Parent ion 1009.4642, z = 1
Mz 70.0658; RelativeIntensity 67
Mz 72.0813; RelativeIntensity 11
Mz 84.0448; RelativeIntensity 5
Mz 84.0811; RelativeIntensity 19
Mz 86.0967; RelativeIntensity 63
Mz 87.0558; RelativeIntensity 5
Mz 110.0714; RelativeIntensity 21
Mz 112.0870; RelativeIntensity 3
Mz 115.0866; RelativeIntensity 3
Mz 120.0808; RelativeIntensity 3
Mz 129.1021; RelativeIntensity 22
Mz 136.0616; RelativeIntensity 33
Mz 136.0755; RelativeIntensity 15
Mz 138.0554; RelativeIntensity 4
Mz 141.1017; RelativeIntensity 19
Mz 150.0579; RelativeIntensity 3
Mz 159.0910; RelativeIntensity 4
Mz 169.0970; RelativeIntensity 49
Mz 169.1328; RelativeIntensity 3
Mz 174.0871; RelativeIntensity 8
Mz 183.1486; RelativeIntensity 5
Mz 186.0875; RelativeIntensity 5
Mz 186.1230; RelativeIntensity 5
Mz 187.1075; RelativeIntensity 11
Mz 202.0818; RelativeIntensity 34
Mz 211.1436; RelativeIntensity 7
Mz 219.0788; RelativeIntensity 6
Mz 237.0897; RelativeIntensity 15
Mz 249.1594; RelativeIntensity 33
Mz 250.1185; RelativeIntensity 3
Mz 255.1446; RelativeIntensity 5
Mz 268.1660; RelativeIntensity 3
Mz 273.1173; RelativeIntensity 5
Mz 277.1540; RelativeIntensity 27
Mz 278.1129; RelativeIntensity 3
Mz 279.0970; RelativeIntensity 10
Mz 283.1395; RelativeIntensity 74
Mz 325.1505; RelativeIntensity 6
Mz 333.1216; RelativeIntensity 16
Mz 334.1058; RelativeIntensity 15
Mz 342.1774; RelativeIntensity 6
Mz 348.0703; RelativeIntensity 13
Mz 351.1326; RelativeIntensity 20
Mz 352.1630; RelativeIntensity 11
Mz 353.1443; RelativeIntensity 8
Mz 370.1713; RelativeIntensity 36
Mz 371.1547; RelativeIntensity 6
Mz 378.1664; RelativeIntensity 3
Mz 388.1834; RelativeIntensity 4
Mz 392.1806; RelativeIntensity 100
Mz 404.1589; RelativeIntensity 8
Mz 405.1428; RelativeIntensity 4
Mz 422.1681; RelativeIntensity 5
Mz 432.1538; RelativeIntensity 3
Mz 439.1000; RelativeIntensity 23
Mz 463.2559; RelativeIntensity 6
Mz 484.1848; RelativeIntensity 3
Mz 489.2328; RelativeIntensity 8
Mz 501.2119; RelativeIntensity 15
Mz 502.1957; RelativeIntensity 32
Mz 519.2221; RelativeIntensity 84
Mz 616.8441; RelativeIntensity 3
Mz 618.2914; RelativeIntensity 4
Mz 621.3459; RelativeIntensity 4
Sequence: LYDVPANSM
Reliability: near certain
Could also be: none
Error: -1.7 ppm | Share of listed intensity explained: 73% | Cleavages seen: 7 of 8 | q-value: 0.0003 | Protein: Mitotic checkpoint protein BUB3 (BUB3, O43684) | Position in protein: 41-49 | Species: Homo sapiens | Neutral mass: 1008.457 Da | Order not fixed by the main ion series: L1-Y2
Matched peaks:
Mz 70.0658; RelativeIntensity 67; label imm(P)
Mz 72.0813; RelativeIntensity 11; label imm(V)
Mz 84.0448; RelativeIntensity 5; label unknown
Mz 84.0811; RelativeIntensity 19; label unknown
Mz 86.0967; RelativeIntensity 63; label imm(L/I)
Mz 87.0558; RelativeIntensity 5; label imm(N)
Mz 110.0714; RelativeIntensity 21; label unknown
Mz 112.0870; RelativeIntensity 3; label unknown
Mz 115.0866; RelativeIntensity 3; label unknown
Mz 120.0808; RelativeIntensity 3; label unknown
Mz 129.1021; RelativeIntensity 22; label unknown
Mz 136.0616; RelativeIntensity 33; label unknown
Mz 136.0755; RelativeIntensity 15; label imm(Y)
Mz 138.0554; RelativeIntensity 4; label unknown
Mz 141.1017; RelativeIntensity 19; label internal PA-CO
Mz 150.0579; RelativeIntensity 3; label y1
Mz 159.0910; RelativeIntensity 4; label unknown
Mz 169.0970; RelativeIntensity 49; label internal PA
Mz 169.1328; RelativeIntensity 3; label unknown
Mz 174.0871; RelativeIntensity 8; label internal NS-CO
Mz 183.1486; RelativeIntensity 5; label unknown
Mz 186.0875; RelativeIntensity 5; label internal AN
Mz 186.1230; RelativeIntensity 5; label unknown
Mz 187.1075; RelativeIntensity 11; label unknown
Mz 202.0818; RelativeIntensity 34; label internal NS
Mz 211.1436; RelativeIntensity 7; label unknown
Mz 219.0788; RelativeIntensity 6; label y2-H2O
Mz 237.0897; RelativeIntensity 15; label y2
Mz 249.1594; RelativeIntensity 33; label a2
Mz 250.1185; RelativeIntensity 3; label unknown
Mz 255.1446; RelativeIntensity 5; label unknown
Mz 268.1660; RelativeIntensity 3; label internal VPA
Mz 273.1173; RelativeIntensity 5; label internal ANS
Mz 277.1540; RelativeIntensity 27; label b2
Mz 278.1129; RelativeIntensity 3; label unknown
Mz 279.0970; RelativeIntensity 10; label internal YD
Mz 283.1395; RelativeIntensity 74; label internal PAN
Mz 325.1505; RelativeIntensity 6; label unknown
Mz 333.1216; RelativeIntensity 16; label y3-H2O
Mz 334.1058; RelativeIntensity 15; label unknown
Mz 342.1774; RelativeIntensity 6; label unknown
Mz 348.0703; RelativeIntensity 13; label unknown
Mz 351.1326; RelativeIntensity 20; label y3
Mz 352.1630; RelativeIntensity 11; label unknown
Mz 353.1443; RelativeIntensity 8; label unknown
Mz 370.1713; RelativeIntensity 36; label internal PANS
Mz 371.1547; RelativeIntensity 6; label unknown
Mz 378.1664; RelativeIntensity 3; label internal YDV
Mz 388.1834; RelativeIntensity 4; label unknown
Mz 392.1806; RelativeIntensity 100; label b3
Mz 404.1589; RelativeIntensity 8; label y4-H2O
Mz 405.1428; RelativeIntensity 4; label y4-NH3
Mz 422.1681; RelativeIntensity 5; label y4
Mz 432.1538; RelativeIntensity 3; label unknown
Mz 439.1000; RelativeIntensity 23; label unknown
Mz 463.2559; RelativeIntensity 6; label unknown
Mz 484.1848; RelativeIntensity 3; label unknown
Mz 489.2328; RelativeIntensity 8; label unknown
Mz 501.2119; RelativeIntensity 15; label y5-H2O
Mz 502.1957; RelativeIntensity 32; label y5-NH3
Mz 519.2221; RelativeIntensity 84; label y5
Mz 616.8441; RelativeIntensity 3; label unknown
Mz 618.2914; RelativeIntensity 4; label y6
Mz 621.3459; RelativeIntensity 4; label unknown

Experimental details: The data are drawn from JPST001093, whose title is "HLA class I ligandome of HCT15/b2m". Source organism: Homo sapiens. The analysis was done without digesting the sample with a protease. Mass spectrometer: Q Exactive.